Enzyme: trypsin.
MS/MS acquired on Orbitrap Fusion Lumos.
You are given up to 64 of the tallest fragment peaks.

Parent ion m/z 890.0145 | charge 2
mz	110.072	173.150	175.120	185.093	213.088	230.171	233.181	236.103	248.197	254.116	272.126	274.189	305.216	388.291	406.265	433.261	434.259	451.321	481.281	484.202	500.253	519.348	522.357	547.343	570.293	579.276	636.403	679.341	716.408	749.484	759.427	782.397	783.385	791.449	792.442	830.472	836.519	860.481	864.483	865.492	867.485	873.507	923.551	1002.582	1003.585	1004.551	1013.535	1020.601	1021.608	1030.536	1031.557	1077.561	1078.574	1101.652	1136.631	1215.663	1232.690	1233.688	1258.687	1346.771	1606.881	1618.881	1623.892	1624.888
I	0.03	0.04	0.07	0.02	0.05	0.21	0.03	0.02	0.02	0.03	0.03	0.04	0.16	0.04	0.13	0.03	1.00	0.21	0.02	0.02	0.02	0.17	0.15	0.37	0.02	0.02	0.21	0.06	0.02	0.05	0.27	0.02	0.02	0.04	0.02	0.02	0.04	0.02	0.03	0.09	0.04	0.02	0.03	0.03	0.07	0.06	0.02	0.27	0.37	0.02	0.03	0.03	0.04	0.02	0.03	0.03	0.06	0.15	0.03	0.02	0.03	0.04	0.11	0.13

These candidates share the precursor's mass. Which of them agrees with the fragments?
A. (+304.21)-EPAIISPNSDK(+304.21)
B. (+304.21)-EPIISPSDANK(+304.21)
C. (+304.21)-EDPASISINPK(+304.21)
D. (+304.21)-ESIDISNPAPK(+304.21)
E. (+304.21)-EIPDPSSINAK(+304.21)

Final answer: E, (+304.21)-EIPDPSSINAK(+304.21). Matches (b and y ions) = 3 for A, 3 for B, 2 for C, 2 for D and 12 for E.

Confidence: 99%
Fragment annotation:
internal PS 185.093
internal PD 213.088
internal PSS-18 254.116
internal PSS 272.126
tag ion 305.216
a1 406.265
b1 434.259
y1 451.321
internal PDPSS 484.202
a2 519.348
y2 522.357
b2 547.343
internal PSSINA 570.293
y3 636.403
y4 749.484
b4 759.427
y5 836.519
y6 923.551
y7-18 1002.582
y7-17 1003.585
y7 1020.601
b7 1030.536
y9-17 1215.663
y9 1232.690